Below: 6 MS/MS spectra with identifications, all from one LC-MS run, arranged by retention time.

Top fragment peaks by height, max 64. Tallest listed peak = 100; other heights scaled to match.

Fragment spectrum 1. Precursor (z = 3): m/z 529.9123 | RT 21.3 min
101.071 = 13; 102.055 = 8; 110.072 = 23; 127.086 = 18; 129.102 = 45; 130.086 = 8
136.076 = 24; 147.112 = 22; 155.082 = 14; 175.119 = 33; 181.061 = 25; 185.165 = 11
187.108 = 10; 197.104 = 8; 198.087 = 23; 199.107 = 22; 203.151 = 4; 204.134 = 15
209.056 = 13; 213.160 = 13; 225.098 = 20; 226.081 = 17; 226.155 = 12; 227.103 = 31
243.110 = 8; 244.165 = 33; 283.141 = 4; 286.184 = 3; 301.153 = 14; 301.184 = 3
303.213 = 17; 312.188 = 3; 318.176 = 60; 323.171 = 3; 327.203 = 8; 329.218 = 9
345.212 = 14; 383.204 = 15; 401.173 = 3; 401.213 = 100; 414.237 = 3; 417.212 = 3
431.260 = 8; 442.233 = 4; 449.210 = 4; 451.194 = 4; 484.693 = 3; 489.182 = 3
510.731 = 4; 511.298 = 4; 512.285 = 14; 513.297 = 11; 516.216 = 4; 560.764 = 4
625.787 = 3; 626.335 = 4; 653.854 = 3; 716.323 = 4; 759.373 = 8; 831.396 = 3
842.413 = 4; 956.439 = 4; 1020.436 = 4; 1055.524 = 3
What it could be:
1. QNPEVNM(ox)GGHYTPK, probability 0.99
Formula: C67H102N20O23S
Precursor error: +0.2 ppm
Ions assigned:
ion	m/z
a1	101.07
imm E	102.06
imm H	110.07
y1-H2O	129.10
y1-NH3	130.09
imm Y	136.08
y1	147.11
b2-H2O	225.10
b2-NH3	226.08
y2-H2O	226.16
b2	243.11
y2	244.17
y5²⁺	323.17
y3-H2O	327.20
y3	345.21
y12³⁺	449.21
b4-H2O	451.19
y9²⁺	510.73
y7	759.37
y8-CH4SO	842.41
y10-CH4SO	1055.52

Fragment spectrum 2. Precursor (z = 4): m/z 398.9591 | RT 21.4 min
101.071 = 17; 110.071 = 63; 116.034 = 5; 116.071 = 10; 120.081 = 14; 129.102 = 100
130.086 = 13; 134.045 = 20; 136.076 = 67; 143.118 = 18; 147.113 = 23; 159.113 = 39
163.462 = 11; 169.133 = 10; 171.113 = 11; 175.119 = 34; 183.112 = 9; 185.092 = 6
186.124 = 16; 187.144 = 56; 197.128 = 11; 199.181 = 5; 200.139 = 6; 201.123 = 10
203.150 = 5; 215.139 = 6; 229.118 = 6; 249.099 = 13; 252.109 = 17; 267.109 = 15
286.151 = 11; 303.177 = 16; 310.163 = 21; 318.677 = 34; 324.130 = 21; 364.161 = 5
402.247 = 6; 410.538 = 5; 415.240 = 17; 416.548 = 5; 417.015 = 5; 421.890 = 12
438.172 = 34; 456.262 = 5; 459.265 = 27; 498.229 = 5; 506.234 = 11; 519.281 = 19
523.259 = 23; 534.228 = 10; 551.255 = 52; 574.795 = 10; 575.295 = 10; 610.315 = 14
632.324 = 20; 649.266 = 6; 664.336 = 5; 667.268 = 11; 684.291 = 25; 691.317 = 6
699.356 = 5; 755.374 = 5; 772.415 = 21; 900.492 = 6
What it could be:
1. TLDPEHKGQQGVQR, probability 0.99
Formula: C66H109N23O23
Precursor error: +0.4 ppm
Ions assigned:
ion	m/z
imm Q	101.07
imm H	110.07
y1	175.12
a2	187.14
b2-H2O	197.13
b2	215.14
y2-NH3	286.15
y2	303.18
internal PEH	364.16
y3	402.25
y11³⁺	421.89
y4	459.27
y9²⁺	519.28
y10-H2O²⁺	574.80
y10-NH3²⁺	575.30
y11²⁺	632.32
y7-NH3	755.37
y7	772.42
y8	900.49

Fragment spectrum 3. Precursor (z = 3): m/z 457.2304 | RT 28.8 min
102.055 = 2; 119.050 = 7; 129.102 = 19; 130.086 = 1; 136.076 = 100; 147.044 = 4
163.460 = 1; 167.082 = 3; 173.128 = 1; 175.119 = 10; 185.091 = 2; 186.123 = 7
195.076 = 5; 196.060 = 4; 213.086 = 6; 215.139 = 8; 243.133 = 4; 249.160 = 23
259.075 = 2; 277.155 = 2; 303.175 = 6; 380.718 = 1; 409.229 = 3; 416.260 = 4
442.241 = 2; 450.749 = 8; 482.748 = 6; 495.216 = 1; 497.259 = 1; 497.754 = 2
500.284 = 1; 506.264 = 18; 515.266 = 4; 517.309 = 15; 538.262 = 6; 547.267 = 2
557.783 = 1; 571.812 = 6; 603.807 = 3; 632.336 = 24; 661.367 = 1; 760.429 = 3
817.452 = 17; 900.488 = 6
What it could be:
1. YLEM(ox)GKDTLQR, probability 0.99
Formula: C58H96N16O20S
Precursor error: -1.0 ppm
Source protein: MHC class I antigen (SLA-2, A0A7R8RIF5)
Ions assigned:
ion	m/z
imm E	102.06
imm Y	136.08
y1	175.12
internal GK	186.12
internal TL	215.14
internal LE	243.13
a2	249.16
b2	277.16
y2	303.18
y6²⁺	380.72
y7²⁺	409.23
y3	416.26
y8-CH4SO²⁺	450.75
y8²⁺	482.75
y4-NH3	500.28
y9-CH4SO²⁺	515.27
y4	517.31
y9-H2O²⁺	538.26
y9²⁺	547.27
y10-CH4SO²⁺	571.81
y10²⁺	603.81
y5	632.34
y6	760.43
y7	817.45
y8-CH4SO	900.49

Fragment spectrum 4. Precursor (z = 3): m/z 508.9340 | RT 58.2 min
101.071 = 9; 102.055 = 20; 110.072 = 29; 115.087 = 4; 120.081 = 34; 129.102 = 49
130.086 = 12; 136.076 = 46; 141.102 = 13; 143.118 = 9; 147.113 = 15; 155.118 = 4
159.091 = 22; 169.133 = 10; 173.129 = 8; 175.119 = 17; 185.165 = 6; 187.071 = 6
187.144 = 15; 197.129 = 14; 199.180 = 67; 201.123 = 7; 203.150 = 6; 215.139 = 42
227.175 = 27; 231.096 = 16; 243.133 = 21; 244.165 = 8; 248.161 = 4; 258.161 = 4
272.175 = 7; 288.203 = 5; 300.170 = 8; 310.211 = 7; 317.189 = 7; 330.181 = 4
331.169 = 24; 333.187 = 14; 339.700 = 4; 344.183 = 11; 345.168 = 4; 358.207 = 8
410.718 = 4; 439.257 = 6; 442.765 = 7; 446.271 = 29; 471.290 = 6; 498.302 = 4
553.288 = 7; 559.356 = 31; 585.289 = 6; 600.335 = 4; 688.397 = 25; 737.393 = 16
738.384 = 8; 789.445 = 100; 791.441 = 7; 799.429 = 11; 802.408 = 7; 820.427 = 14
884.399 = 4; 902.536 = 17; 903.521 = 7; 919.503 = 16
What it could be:
1. IEIWVM(ox)HEIGGPK, probability 0.99
Formula: C70H109N17O19S
Precursor error: -0.3 ppm
Ions assigned:
ion	m/z
imm E	102.06
imm H	110.07
y1-H2O	129.10
y1-NH3	130.09
y1	147.11
imm W	159.09
a2	215.14
b2	243.13
y2	244.17
y4	358.21
y5	471.29
y10-CH4SO²⁺	553.29
y10²⁺	585.29
y6	600.34
y7	737.39
y8-CH4SO	820.43
y9-CH4SO	919.50
Looks chimeric with: ILTEIIASR (2+, m/z 508.31): y1 175.12, b2 227.18, y3 333.19, y4 446.27, y5 559.36, y6 688.40, y7 789.45

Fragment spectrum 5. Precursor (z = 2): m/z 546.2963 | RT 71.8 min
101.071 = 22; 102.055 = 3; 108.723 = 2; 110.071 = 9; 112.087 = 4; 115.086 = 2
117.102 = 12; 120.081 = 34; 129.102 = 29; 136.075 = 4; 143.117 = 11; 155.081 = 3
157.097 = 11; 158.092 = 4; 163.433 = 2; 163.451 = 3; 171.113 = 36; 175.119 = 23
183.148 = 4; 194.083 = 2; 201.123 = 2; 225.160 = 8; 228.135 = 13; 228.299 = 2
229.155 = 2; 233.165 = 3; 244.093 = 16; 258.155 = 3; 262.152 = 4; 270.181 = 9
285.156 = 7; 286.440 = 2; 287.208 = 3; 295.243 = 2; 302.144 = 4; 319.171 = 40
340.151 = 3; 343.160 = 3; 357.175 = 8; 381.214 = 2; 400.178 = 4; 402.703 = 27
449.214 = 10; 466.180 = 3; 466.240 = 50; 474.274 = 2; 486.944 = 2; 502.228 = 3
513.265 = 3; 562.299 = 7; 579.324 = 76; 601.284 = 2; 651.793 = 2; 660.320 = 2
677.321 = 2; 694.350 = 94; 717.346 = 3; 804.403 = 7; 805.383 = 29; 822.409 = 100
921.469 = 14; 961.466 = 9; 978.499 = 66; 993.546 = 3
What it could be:
1. LGVQDLFGSR, probability 0.99
Formula: C48H78N14O15
Precursor error: +0.9 ppm
Ions assigned:
ion	m/z
imm Q	101.07
imm R-NH3	112.09
imm F	120.08
internal GV-CO	129.10
a2	143.12
internal GV	157.10
y1-NH3	158.09
b2	171.11
y1	175.12
internal VQ	228.14
internal QD	244.09
y2	262.15
b3	270.18
internal GVQ	285.16
y3-NH3	302.14
y3	319.17
internal VQD	343.16
internal QDL	357.18
b4-NH3	381.21
y7-H2O²⁺	402.70
y4-NH3	449.21
y4	466.24
b5	513.27
y5-NH3	562.30
y5	579.32
y6-NH3	677.32
y6	694.35
y7-H2O	804.40
y7-NH3	805.38
y7	822.41
y9-NH3	961.47
y9	978.50

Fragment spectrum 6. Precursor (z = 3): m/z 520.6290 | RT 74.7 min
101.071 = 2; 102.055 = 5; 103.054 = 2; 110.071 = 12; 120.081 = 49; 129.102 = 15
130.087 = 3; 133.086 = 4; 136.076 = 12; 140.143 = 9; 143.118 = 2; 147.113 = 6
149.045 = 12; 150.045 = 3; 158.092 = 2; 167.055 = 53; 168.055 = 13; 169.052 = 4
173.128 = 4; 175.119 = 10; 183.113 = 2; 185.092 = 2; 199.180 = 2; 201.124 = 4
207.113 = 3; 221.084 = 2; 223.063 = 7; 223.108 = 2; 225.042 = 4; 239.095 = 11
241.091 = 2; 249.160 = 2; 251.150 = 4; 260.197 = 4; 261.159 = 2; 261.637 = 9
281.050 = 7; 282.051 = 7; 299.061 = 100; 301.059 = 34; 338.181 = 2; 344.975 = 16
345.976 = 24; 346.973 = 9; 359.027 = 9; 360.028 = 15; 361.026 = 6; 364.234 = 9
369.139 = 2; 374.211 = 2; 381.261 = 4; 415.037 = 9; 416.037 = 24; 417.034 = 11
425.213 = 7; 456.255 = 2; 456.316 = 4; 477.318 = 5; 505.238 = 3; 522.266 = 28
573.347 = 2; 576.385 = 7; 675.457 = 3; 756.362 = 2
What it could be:
1. LLHLVVESFPSYR, probability 0.90
Formula: C74H114N18O19
Precursor error: +9.2 ppm
Ions assigned:
ion	m/z
imm E	102.06
imm H	110.07
imm F	120.08
imm Y	136.08
y1-NH3	158.09
y1	175.12
a2	199.18
y4²⁺	261.64
y2	338.18
b3	364.23
y3	425.21
b4	477.32
y4-NH3	505.24
y4	522.27
b5	576.39
b6	675.46
y6	756.36

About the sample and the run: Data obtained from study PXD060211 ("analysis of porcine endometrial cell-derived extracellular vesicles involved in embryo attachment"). Sample origin: Sus scrofa domesticus. Sample details: strain: primary endometrial cells; material: extracellular vesicles from cell culture medium; medium: DMEM without fetal bovine serum. The proteins underwent trypsin digestion. Instrument = Q Exactive.